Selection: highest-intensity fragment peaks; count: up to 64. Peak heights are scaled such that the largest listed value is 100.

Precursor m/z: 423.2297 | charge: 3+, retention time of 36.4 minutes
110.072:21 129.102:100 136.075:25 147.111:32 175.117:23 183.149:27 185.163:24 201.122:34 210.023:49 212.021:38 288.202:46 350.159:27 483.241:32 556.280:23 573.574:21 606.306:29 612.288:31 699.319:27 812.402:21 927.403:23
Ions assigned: 175.117 y1, 483.241 y4, 612.288 y5, 699.319 y6, 350.159 y6++, 812.402 y7, 110.072 imm H
Proposed peptide: KVIDISEHNGR - almost certain, 99%
Elemental formula: C53H90N18O18 | Calculated mass: 1266.6680 Da | Mass error: -0.6 ppm | Bond coverage: 5 of 10 | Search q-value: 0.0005 | Protein's organism: Streptococcus pneumoniae | Precursor neutral mass: 1266.667 Da

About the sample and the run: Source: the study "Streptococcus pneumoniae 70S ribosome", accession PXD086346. The material is from Streptococcus pneumoniae TIGR4. Proteolysis: trypsin. Mass spectrometer: Q Exactive HF.